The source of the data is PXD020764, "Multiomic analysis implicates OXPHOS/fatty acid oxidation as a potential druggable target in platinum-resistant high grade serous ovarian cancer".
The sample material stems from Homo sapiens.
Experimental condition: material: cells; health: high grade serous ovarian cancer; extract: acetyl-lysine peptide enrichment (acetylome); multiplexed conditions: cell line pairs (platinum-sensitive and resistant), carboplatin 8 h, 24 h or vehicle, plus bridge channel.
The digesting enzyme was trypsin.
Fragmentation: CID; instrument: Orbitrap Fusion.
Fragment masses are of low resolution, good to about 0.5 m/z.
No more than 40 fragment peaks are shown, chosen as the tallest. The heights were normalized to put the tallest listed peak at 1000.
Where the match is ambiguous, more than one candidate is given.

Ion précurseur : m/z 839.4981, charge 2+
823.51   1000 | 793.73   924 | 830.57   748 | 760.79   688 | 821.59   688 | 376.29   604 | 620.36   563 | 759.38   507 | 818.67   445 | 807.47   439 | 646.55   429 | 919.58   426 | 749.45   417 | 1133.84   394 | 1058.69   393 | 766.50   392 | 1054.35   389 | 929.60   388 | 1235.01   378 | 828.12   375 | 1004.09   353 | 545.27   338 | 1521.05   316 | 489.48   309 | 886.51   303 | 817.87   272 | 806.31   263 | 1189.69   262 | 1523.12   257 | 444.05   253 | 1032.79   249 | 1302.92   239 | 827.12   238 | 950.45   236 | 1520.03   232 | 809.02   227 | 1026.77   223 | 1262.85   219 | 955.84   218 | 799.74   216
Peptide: [TMT6plex]-SVETLK[Acetyl]EMIK[TMT6plex]
Reliability: very high, 99%
Mods: a TMT 6/10/11-plex tag on the N-terminus, acetylation on K6 and a TMT 6/10/11-plex tag on K10
Taxon: Homo sapiens
Observed mass: 1676.982 Da
Matched peaks: [(376.29, "y1"), (489.48, "y2"), (545.27, "b3"), (620.36, "y3"), (646.55, "b4"), (749.45, "y4"), (759.38, "b5"), (830.57, "precursor-H2O²⁺"), (919.58, "y5"), (929.60, "b6"), (1032.79, "y6"), (1058.69, "b7"), (1133.84, "y7"), (1189.69, "b8"), (1262.85, "y8"), (1302.92, "b9")]